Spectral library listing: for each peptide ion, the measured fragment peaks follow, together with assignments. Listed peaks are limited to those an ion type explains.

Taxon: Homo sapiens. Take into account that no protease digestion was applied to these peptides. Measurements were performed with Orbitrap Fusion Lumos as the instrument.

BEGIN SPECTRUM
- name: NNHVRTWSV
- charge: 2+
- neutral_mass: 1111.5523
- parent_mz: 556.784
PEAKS
1112.557, 100% (precursor); 884.473, 57% (y7); 747.414, 27% (y6); 648.346, 17% (y5); 995.476, 16% (b8); 908.447, 15% (b7);
880.455, 14% (a7); 998.514, 10% (y8); 978.451, 10% (b8-NH3); 891.420, 8% (b7-NH3); 366.151, 8% (b3); 722.369, 6% (b6);
205.118, 5% (y2); 547.777, 5% (precursor-H2O²⁺); 348.141, 4% (b3-H2O); 349.124, 4% (b3-NH3); 110.071, 4% (immonium H); 981.488, 4% (y8-NH3);
212.066, 4% (b2-NH3); 621.320, 3% (b5); 489.237, 3% (b8-H2O²⁺); 229.093, 3% (b2); 465.219, 2% (b4); 159.092, 2% (immonium W);
118.086, 2% (y1); 705.337, 1% (b6-NH3); 630.333, 1% (y5-H2O); 445.722, 1% (b7-H2O²⁺)
END SPECTRUM
Confidence: 0.99

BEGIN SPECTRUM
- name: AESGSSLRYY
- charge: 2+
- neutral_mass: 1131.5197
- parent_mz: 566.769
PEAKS
932.446, 100% (y8); 845.414, 26% (y7); 173.092, 25% (a2); 201.087, 22% (b2); 788.391, 17% (b8); 914.432, 14% (y8-H2O);
701.361, 12% (y5); 182.081, 8% (y1); 614.329, 7% (y4); 136.076, 6% (immonium Y); 501.243, 5% (y3); 770.384, 4% (b8-H2O);
1043.477, 4% (y9-H2O); 288.119, 3% (b3); 102.055, 2% (immonium E); 345.143, 2% (b4); 951.449, 2% (b9)
END SPECTRUM
Confidence: 0.99

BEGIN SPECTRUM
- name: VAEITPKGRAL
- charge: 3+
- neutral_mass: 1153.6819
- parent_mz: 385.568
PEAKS
641.408, 100% (y6); 742.455, 39% (y7); 1055.623, 25% (y10); 201.087, 13% (int AE); 855.539, 12% (y8); 215.139, 11% (int IT);
966.571, 10% (y9-H2O); 544.355, 9% (y5); 416.261, 8% (y4); 143.118, 7% (a2); 984.578, 7% (y9); 173.092, 6% (int AE-CO);
314.171, 5% (int AEI); 171.113, 4% (b2); 624.378, 4% (y6-NH3); 226.155, 3% (int PK); 243.133, 3% (int EI); 519.308, 2% (y10-H2O²⁺);
187.143, 2% (int IT-CO); 272.681, 2% (y5²⁺); 428.273, 2% (y8²⁺); 419.268, 2% (y8-H2O²⁺); 197.128, 2% (int IT-H2O); 439.276, 1% (int PKGR)
END SPECTRUM
Confidence: 0.99

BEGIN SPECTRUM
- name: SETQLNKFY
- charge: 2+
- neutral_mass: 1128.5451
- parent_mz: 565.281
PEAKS
217.082, 100% (b2); 189.087, 80% (a2); 948.478, 67% (b8); 182.081, 62% (y1); 684.370, 51% (y5); 120.081, 48% (immonium F);
913.476, 45% (y7); 136.076, 43% (immonium Y); 920.481, 34% (a8); 457.243, 34% (y3); 571.286, 30% (y4); 930.465, 28% (b8-H2O);
329.149, 24% (y2); 795.403, 24% (y6-NH3); 812.428, 19% (y6); 559.272, 15% (b5); 318.129, 14% (b3); 503.297, 13% (int LNKF);
428.177, 13% (b4-H2O); 801.410, 12% (b7); 390.212, 11% (int NKF); 673.314, 8% (b6); 446.187, 8% (b4); 541.261, 7% (b5-H2O);
300.118, 7% (b3-H2O); 783.398, 6% (b7-H2O)
END SPECTRUM
Confidence: 0.99

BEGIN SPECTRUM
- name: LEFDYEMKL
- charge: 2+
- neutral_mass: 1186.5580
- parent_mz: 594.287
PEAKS
945.436, 100% (y7); 215.139, 47% (a2); 243.133, 39% (b2); 1074.478, 32% (y8); 798.369, 19% (y6); 683.341, 15% (y5);
555.208, 12% (int EFDY); 260.196, 10% (y2); 391.236, 10% (y3); 136.076, 8% (immonium Y); 120.081, 7% (immonium F); 260.142, 6% (int MK);
520.279, 5% (y4); 1056.472, 5% (b8); 927.426, 3% (y7-H2O); 408.139, 3% (int DYE); 293.113, 3% (int YE); 426.166, 3% (int FDY);
263.102, 2% (int FD); 502.267, 2% (y4-H2O); 539.180, 2% (int DYEM); 132.102, 2% (y1); 797.340, 2% (b6); 505.227, 1% (b4);
392.145, 1% (int EFD); 390.201, 1% (b3); 279.097, 1% (int DY); 389.185, 1% (int EMK); 235.107, 1% (int FD-CO)
END SPECTRUM
Confidence: 0.99